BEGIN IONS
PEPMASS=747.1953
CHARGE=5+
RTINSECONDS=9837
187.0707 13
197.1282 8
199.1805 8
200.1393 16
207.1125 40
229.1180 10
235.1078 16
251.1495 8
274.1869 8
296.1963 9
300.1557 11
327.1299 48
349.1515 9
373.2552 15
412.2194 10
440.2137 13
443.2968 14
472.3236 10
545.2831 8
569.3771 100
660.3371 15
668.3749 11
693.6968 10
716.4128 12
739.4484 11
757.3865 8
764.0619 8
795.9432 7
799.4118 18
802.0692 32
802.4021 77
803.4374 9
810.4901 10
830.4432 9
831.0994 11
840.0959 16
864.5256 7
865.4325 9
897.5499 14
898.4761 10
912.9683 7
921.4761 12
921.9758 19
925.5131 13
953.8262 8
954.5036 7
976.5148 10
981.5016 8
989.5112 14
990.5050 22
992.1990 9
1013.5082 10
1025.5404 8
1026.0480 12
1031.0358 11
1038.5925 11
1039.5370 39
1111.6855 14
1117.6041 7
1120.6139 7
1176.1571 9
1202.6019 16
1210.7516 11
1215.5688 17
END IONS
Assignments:
mz,ion
274.1869,y2+ +VR
373.2552,y3+ +V
472.3236,y4+ +V
569.3771,y5+ +P
716.4128,y6+ +M(ox)
803.4374,y7+ +S
989.5112,y9+ +DA
668.3749,b6+
799.4118,b7+ +M
898.4761,b8+ +V
1013.5082,b9+ +D
1215.5688,b11+ +SD
757.3865,b14++ +KGI
921.4761,b17++ +TNL
660.3371,b18+++ +H
1039.5370,b19++ +V
1202.6019,b22++ +PND
802.0692,b22+++
739.4484,y7-CH4SO+
925.5131,y9-CH4SO+
1038.5925,y10-CH4SO+
912.9683,b17-NH3++
296.1963,int(PVV)
300.1557,int(IDA)
327.1299,int(PND)
440.2137,int(PNDI)
802.4021,b22+++ iso1
921.9758,b17++ iso1
Match: TRPELAMVDSDKGITNLHVPNDIIIDASM(ox)PVVVR
Confidence in the match: 0.99
Theoretical neutral mass: 3730.9386 Da | Precursor error: +0.4 ppm | Bonds covered: 17 of 33 | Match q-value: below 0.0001 | Protein's organism: Chlorobaculum tepidum

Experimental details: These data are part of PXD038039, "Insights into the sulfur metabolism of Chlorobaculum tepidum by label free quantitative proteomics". Taxon: Chlorobaculum tepidum TLS. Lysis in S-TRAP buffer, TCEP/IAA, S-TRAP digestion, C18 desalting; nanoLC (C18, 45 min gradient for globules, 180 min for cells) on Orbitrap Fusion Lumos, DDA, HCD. Experimental condition: material: whole cell lysate; time: 40 hours post incubation. Enzyme: trypsin. The experiment used HCD for fragmentation.